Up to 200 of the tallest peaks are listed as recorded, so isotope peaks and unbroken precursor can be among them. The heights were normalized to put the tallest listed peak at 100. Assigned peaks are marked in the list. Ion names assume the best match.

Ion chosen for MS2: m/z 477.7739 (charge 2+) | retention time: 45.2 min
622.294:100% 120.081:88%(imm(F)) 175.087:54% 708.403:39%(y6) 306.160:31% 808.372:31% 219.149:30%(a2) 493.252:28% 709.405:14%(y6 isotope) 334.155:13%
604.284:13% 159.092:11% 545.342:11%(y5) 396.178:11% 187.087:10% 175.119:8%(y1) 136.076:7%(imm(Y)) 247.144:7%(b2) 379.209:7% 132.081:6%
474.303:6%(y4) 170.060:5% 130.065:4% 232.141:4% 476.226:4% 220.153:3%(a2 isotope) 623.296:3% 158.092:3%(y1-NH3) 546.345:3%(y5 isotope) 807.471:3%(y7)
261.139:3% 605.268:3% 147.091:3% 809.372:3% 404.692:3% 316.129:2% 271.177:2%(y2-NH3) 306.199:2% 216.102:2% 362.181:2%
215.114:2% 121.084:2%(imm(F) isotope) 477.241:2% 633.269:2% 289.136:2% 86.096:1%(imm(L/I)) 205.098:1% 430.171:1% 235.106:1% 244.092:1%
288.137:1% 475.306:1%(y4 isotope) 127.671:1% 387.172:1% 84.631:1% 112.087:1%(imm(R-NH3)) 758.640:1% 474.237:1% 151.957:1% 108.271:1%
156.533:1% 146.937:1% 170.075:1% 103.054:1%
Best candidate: FVYASVLR
Reliability: 0.98
Modified residues: none
Mass error: -0.2 ppm
Intensity explained: 38%
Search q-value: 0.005
Residues whose order the peaks leave open: S5-L7
Likely co-fragmented peptide: FWENFGR/2 at m/z 478.22, with y2 232.14, b2 334.16, y3 379.21, y4 493.25, y5 622.29, y6 808.37

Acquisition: The sample analysed here came from Arabidopsis thaliana. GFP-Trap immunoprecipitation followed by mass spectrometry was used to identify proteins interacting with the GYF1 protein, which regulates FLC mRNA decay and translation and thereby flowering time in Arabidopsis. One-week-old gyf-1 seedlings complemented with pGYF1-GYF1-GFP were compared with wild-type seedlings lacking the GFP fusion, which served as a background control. Protease used: trypsin. Data were collected with HCD fragmentation on Orbitrap Eclipse.